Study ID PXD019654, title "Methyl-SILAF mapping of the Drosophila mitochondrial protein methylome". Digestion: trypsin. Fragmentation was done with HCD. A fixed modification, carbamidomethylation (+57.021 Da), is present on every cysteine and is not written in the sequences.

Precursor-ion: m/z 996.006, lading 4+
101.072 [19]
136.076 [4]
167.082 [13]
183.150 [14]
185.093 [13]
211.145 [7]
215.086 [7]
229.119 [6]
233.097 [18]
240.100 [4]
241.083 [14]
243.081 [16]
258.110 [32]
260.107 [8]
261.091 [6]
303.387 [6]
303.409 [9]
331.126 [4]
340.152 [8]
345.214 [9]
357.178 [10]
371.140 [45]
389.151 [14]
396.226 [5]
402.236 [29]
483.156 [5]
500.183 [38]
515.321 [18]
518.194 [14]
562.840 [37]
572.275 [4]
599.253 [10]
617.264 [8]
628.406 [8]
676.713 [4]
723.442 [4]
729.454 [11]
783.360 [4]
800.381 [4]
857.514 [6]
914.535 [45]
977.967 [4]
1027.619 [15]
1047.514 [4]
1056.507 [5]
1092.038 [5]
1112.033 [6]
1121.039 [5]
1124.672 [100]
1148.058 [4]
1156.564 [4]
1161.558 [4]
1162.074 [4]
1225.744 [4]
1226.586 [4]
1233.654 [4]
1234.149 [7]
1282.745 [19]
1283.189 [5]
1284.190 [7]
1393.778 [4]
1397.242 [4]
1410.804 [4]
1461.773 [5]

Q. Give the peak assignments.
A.
345.21: y3
402.24: y4
515.32: y5
628.41: y6
729.45: y7
857.51: y8
914.54: y9
1027.62: y10
1124.67: y11
562.84: y11++
1282.75: y13
1410.80: y14
1233.65: y23++
1283.19: y24++
1397.24: y26++
261.09: b2
389.15: b3
518.19: b4
617.26: b5
1393.78: y14-NH3
243.08: b2-H2O
371.14: b3-H2O
500.18: b4-H2O
599.25: b5-H2O
233.10: a2
183.15: PL-CO internal
211.15: PL internal
229.12: EV internal
240.10: QE-H2O internal
258.11: QE internal
260.11: MQ internal
331.13: ESN internal
357.18: QEV internal
396.23: PLGQ internal
101.07: Q immonium
136.08: Y immonium
1234.15: y23++ isotope

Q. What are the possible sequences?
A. EMQEVESNLQEVVFDHLHATAYQGTPLGQTILGPTK
Chance of being right: 99%

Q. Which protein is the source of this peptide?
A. Mitochondrial-processing peptidase subunit beta (UQCR-C1, Q9VFF0), residues 164 to 199.

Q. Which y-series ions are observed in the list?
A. y3, y4, y5, y6, y7, y8, y9, y10, y11, y13, y14, y23, y24 and y26.